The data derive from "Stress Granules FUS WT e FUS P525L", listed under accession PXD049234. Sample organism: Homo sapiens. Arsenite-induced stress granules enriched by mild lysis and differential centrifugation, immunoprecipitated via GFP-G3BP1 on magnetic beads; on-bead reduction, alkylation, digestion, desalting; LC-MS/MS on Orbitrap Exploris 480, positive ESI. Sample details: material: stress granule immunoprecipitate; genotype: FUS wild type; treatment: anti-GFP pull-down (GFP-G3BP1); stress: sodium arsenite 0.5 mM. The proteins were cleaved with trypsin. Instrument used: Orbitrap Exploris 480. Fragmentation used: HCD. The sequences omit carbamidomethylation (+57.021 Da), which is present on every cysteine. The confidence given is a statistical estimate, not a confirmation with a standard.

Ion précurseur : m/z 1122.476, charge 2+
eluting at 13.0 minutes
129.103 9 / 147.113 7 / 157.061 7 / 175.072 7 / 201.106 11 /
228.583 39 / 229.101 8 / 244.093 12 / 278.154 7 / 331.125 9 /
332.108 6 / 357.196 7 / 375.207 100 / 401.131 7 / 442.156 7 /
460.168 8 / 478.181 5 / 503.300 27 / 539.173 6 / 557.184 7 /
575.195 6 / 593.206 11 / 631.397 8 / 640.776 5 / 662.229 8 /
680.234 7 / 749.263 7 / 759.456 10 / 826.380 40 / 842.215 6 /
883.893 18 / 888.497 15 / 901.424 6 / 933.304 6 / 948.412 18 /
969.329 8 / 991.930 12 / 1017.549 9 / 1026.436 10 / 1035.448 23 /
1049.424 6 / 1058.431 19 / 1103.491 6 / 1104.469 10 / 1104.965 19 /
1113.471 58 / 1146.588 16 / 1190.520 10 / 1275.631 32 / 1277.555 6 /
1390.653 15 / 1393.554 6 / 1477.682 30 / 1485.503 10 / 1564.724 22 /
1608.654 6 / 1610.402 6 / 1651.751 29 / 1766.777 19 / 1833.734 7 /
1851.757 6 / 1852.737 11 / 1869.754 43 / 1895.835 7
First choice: SSSSEDSSSDEEEEQKKPMK
Chance of being right: 99%
Also possible: none
Modified residues: none | Molecular formula: C87H142N24O43S | Monoisotopic mass: 2242.9383 Da | Matched intensity: 79% | Protein: Nucleolar and coiled-body phosphoprotein 1 (NOLC1, Q14978)
Fragment assignments:
129.103 9 y1-H2O / 147.113 7 y1 / 157.061 7 b2-H2O / 175.072 7 b2 / 201.106 11 int PM-CO /
228.583 39 none / 229.101 8 int PM / 244.093 12 b3-H2O / 278.154 7 y2 / 331.125 9 b4-H2O /
332.108 6 int SED / 357.196 7 y3-H2O / 375.207 100 y3 / 401.131 7 none / 442.156 7 none /
460.168 8 b5-H2O / 478.181 5 b5 / 503.300 27 y4 / 539.173 6 none / 557.184 7 none /
575.195 6 b6-H2O / 593.206 11 b6 / 631.397 8 y5 / 640.776 5 none / 662.229 8 b7-H2O /
680.234 7 b7 / 749.263 7 b8-H2O / 759.456 10 y6 / 826.380 40 y14(2+) / 842.215 6 none /
883.893 18 y15(2+) / 888.497 15 y7 / 901.424 6 none / 933.304 6 none / 948.412 18 y16(2+) /
969.329 8 b10 / 991.930 12 y17(2+) / 1017.549 9 y8 / 1026.436 10 y18-H2O(2+) / 1035.448 23 y18(2+) /
1049.424 6 b19(2+) / 1058.431 19 none / 1103.491 6 none / 1104.469 10 none / 1104.965 19 none /
1113.471 58 p-H2O(2+) / 1146.588 16 y9 / 1190.520 10 none / 1275.631 32 y10 / 1277.555 6 none /
1390.653 15 y11 / 1393.554 6 none / 1477.682 30 y12 / 1485.503 10 b14 / 1564.724 22 y13 /
1608.654 6 none / 1610.402 6 none / 1651.751 29 y14 / 1766.777 19 y15 / 1833.734 7 none /
1851.757 6 none / 1852.737 11 b17-NH3 / 1869.754 43 b17 / 1895.835 7 y16